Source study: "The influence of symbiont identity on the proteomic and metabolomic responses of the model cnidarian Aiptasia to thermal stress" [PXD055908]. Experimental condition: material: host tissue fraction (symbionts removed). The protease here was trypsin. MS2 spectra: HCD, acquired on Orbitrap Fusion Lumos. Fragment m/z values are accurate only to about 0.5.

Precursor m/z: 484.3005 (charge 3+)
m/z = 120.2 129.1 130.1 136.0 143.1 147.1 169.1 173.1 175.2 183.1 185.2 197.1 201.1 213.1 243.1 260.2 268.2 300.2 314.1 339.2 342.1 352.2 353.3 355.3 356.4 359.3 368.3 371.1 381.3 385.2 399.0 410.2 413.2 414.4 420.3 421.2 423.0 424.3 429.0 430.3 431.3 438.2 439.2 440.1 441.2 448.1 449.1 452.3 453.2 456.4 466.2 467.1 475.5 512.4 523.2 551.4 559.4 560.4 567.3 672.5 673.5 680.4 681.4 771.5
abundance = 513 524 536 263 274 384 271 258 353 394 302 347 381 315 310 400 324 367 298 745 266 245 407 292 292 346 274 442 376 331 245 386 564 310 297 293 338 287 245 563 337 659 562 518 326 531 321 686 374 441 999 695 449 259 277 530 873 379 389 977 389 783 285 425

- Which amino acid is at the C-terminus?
  The residue is lysine (K).

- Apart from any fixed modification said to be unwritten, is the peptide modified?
  No, none.

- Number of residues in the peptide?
  The peptide has 14 residues.

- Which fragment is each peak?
  147.1 is y(1) +K, 260.2 is y(2) +I, 359.3 is y(3) +V, 430.3 is y(4) +A, 559.4 is y(5) +E, 672.5 is y(6) +L, 771.5 is y(7) +V, 381.3 is b(4), 452.3 is b(5) +A, 551.4 is b(6) +V, 680.4 is b(7) +E, 129.1 is y(1)-H2O, 183.1 is a(2), 424.3 is a(5), 560.4 is y(5) isotope, 673.5 is y(6) isotope, 681.4 is b(7) isotope

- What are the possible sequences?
  - IPVAAVEVLEAVIK (0.99)